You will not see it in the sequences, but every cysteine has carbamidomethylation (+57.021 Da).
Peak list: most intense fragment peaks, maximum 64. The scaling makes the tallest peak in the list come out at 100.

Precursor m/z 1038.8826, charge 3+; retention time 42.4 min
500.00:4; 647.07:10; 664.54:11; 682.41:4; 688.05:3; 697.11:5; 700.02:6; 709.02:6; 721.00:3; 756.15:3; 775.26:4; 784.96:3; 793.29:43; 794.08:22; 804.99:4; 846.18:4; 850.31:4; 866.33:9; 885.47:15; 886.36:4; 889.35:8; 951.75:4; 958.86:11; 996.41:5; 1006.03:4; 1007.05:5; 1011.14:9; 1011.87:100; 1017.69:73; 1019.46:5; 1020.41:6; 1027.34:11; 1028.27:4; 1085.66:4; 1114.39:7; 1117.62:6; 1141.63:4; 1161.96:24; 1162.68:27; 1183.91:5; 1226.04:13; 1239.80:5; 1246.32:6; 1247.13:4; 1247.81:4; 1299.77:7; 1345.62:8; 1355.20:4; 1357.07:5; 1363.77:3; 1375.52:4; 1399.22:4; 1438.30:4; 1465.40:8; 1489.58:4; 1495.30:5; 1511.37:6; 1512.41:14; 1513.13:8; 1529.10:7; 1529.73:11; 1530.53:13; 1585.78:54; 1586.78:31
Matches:
  QLM[+15.9949]QFKPNVQDAIPIEEVESAESIVKR - 0.99
Monoisotopic mass: 3113.6067 Da; Mass error: +6.2 ppm; Explained intensity: 34%; Bond coverage: 10 of 26; Precursor neutral mass: 3113.626 Da
Identified fragments:
ion	m/z
y14^2+	793.29
y16^2+	885.47
b7 or y8	889.35
y25^3+	958.86
y18^2+	1007.05
y10	1117.62
y21^2+	1161.96
y22^2+	1226.04
y23^2+	1299.77
b11	1345.62
b24^2+	1357.07
y24^2+	1363.77
b13	1529.73
y14	1585.78
y14 isotope	1586.78

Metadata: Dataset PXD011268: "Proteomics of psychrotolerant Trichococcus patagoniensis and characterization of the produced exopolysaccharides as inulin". The biological material was derived from Trichococcus patagoniensis. Sample details: strain: DSM 18806T; material: cells; treatment: growth at 30 °C; extract: French press lysate, in-gel tryptic digest; fraction: gel slice a. The proteins underwent trypsin digestion. The instrument was LTQ Orbitrap, and the fragmentation method was CID. The fragment scans are low resolution (about ±0.5 m/z).